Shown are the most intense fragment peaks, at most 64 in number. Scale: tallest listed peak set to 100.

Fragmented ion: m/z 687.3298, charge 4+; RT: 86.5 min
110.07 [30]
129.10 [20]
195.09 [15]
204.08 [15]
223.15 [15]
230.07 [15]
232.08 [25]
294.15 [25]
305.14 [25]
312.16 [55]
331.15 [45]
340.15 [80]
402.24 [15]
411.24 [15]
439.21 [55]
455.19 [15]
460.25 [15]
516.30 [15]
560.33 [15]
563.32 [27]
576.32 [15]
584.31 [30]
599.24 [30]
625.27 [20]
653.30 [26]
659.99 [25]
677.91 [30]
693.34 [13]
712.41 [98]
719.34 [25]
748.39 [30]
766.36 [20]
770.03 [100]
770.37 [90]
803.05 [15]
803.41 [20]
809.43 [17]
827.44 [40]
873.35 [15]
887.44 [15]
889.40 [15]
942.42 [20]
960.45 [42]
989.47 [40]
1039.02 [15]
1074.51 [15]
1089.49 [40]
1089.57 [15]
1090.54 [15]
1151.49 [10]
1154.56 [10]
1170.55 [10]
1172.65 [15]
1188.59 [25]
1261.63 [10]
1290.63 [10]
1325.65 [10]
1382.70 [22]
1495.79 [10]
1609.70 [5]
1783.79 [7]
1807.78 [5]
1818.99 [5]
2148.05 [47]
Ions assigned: 110.07 [imm H] | 129.10 [y1-18] | 195.09 [GH internal] | 204.08 [C(+57.02)A-28 internal] | 232.08 [C(+57.02)A internal] | 312.16 [a3] | 331.15 [VC(+57.02)A internal] | 340.15 [b3] | 402.24 [y4] | 439.21 [b4] | 599.24 [b5] | 659.99 [y18^3+] | 712.41 [y7] | 748.39 [y14^2+] | 770.03 [y21^3+] | 770.37 [y21^3+ isotope] | 803.05 [y22^3+] | 809.43 [y8-18] | 827.44 [y8] | 960.45 [b17^2+] | 989.47 [y18^2+] | 1039.02 [y19^2+] | 1074.51 [y20^2+] | 1089.57 [y10] | 1154.56 [y21^2+] | 1170.55 [y11-18] | 1188.59 [y11] | 1325.65 [y12] | 1382.70 [y13] | 1495.79 [y14] | 2148.05 [y20]
Shortlist: {"(-17.03)-QEVVC(+57.02)AVC(+57.02)NAHLGHVFDDGPRPTGK": 0.99}
Calculated monoisotopic mass: 2745.2752 Da
Precursor error: +5.4 ppm
Share of listed intensity explained: 65%
Bond coverage: 13 of 24
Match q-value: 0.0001
Neutral mass: 2745.290 Da
Order taken from the database: Q1-V3, C8-H11, F16-D17, G19-R21, P22-K25

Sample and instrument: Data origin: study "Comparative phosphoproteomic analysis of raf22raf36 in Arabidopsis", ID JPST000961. Derived from Arabidopsis thaliana. The study examines how the Raf-like kinases Raf36 and Raf22, which act downstream of SnRK2 kinases, shape abscisic acid (ABA) signalling in Arabidopsis. Phosphoproteomes of wild-type and raf22raf36-1 double mutant plants were compared to find proteins phosphorylated downstream of these kinases. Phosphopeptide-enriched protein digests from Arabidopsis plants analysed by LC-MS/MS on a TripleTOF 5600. Peptides were produced with trypsin as the protease. Acquired on TripleTOF 5600.